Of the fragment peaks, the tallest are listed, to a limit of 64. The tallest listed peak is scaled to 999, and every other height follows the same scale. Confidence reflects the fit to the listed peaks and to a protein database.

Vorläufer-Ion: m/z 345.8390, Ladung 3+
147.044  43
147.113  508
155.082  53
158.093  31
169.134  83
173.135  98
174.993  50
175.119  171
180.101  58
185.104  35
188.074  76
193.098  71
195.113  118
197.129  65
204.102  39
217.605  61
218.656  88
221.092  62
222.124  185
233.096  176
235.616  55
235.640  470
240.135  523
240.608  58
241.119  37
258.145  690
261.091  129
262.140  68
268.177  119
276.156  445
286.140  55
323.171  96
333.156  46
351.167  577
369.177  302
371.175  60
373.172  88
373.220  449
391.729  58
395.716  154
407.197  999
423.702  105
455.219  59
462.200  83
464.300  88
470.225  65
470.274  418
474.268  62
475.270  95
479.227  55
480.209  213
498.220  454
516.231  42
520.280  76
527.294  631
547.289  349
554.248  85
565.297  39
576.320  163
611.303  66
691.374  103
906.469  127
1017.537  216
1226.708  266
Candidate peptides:
- EKEELMEK, probability 99%
Modifications: none
Elemental formula: C43H74N10O17S
Precursor error: -0.2 ppm
Bonds covered: 6 of 7
From protein: Moesin (Msn, P26041)
Position in protein: 343-350
Taxon: Mus musculus
Interpreted peaks: 147.11 (y1); 204.10 (y3++); 240.14 (b2-H2O); 241.12 (b2-NH3); 258.15 (b2); 276.16 (y2); 369.18 (b3-H2O); 407.20 (y3); 498.22 (b4-H2O); 516.23 (b4); 520.28 (y4); 611.30 (b5-H2O); 906.47 (y7)

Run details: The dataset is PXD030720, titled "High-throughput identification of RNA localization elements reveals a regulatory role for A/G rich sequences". Sample species: Mus musculus. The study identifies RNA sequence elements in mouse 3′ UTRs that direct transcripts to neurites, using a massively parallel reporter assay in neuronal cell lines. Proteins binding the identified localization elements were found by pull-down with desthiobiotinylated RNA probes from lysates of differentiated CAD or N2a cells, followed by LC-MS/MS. Conditions of this sample: material: RNA pull-down eluate from differentiated neuronal cell lysate; extract: desthiobiotinylated RNA affinity purification. Digestion was done with trypsin. What were the spectra measured on? Q Exactive HF. Processing: isotope clusters collapsed and converted to charge 1; other peaks left as measured.